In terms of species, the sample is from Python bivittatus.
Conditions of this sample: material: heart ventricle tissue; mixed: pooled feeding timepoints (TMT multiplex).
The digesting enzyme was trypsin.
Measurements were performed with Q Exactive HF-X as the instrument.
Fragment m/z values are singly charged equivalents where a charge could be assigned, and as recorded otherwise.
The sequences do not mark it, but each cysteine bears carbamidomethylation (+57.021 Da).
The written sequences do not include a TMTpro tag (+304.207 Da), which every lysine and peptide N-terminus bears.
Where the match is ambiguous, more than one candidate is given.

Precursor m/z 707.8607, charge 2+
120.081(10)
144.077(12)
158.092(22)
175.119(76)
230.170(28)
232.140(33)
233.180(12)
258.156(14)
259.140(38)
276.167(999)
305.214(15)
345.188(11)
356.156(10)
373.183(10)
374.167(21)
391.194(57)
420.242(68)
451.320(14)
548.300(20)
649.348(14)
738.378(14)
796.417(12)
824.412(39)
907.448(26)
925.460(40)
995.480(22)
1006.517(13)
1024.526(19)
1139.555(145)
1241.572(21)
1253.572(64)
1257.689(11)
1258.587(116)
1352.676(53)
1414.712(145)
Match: DQEFTVN(+0.98)TR
Confidence: 99%
Other possibilities: none close
Modifications: deamidation on N7 | Explained intensity: 83% | Residues whose order the peaks leave open: none
Identified fragments:
120.081(10) <imm(F)>
144.077(12) <n/a>
158.092(22) <y1-NH3>
175.119(76) <y1>
230.170(28) <n/a>
232.140(33) <n/a>
233.180(12) <n/a>
258.156(14) <y2-H2O>
259.140(38) <y2-NH3>
276.167(999) <y2>
305.214(15) <tag ion>
345.188(11) <n/a>
356.156(10) <n/a>
373.183(10) <y3-H2O>
374.167(21) <y3-NH3>
391.194(57) <y3>
420.242(68) <b1>
451.320(14) <n/a>
548.300(20) <b2>
649.348(14) <a3>
738.378(14) <y6>
796.417(12) <a4>
824.412(39) <b4>
907.448(26) <b5-H2O>
925.460(40) <b5>
995.480(22) <y8>
1006.517(13) <b6-H2O>
1024.526(19) <b6>
1139.555(145) <b7>
1241.572(21) <n/a>
1253.572(64) <n/a>
1257.689(11) <n/a>
1258.587(116) <n/a>
1352.676(53) <n/a>
1414.712(145) <prec>